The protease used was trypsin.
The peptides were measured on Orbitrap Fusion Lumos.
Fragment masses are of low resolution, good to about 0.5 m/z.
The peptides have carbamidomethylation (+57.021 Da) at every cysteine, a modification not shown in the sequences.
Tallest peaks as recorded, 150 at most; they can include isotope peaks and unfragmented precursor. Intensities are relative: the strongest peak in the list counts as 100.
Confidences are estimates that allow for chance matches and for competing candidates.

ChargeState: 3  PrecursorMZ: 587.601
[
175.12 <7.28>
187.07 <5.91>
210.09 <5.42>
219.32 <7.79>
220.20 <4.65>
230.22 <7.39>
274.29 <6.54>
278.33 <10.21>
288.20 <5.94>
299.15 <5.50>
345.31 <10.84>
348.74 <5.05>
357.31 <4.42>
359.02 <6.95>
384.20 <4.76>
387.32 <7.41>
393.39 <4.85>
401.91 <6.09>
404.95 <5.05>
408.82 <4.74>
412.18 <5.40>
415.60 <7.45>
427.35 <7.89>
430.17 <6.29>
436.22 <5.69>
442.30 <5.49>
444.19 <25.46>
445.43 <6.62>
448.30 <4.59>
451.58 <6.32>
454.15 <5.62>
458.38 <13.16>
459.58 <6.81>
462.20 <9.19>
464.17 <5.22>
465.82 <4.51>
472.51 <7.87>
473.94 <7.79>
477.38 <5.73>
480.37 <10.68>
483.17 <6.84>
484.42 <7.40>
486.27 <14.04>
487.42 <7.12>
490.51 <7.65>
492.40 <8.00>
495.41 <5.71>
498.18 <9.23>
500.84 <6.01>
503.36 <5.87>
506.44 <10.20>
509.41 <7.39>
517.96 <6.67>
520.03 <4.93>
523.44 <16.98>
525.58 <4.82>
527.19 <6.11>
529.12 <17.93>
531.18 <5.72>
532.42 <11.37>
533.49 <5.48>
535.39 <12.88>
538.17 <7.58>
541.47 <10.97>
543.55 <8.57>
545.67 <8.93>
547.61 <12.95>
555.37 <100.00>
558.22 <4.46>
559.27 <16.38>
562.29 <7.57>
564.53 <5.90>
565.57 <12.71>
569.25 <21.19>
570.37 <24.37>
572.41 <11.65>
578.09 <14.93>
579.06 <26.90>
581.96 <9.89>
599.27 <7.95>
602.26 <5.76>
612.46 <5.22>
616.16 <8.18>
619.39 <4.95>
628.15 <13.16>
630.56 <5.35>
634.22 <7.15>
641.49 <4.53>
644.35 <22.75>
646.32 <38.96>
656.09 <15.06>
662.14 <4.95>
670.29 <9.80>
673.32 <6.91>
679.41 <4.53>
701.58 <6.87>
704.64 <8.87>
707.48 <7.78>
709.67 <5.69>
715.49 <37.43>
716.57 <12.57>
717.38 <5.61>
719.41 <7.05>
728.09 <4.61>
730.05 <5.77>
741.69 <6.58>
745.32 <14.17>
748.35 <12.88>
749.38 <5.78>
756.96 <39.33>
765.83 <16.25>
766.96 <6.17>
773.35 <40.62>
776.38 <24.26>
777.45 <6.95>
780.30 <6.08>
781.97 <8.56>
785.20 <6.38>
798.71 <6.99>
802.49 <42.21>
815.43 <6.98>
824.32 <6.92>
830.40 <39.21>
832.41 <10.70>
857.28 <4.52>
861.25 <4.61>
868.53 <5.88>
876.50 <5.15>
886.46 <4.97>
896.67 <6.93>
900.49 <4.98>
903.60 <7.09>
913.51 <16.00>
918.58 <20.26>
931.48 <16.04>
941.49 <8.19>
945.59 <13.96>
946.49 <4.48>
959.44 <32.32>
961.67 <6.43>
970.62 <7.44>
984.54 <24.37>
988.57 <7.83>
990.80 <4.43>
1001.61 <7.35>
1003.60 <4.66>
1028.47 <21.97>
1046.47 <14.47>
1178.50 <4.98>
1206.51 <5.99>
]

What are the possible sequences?
GREADDEGESCPIAVR
Confidence: 0.99

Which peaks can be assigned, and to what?
175.12 -> y1, 274.29 -> y2, 278.33 -> y5²⁺, 345.31 -> y3, 458.38 -> y4, 480.37 -> b9²⁺, 555.37 -> y5, 559.27 -> y10²⁺, 581.96 -> precursor-H2O³⁺, 644.35 -> b6, 715.49 -> y6, 716.57 -> y6+i, 745.32 -> a7, 773.35 -> b7, 802.49 -> y7, 830.40 -> b8, 913.51 -> y8-H2O, 931.48 -> y8, 959.44 -> b9, 988.57 -> y9, 1028.47 -> b10-H2O, 1046.47 -> b10, 1206.51 -> b11

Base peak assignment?
m/z 555.37 corresponds to y5, i.e. the last 5 residues (PIAVR), charge 1+.

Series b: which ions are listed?
b6, b7, b8, b9, b10 and b11.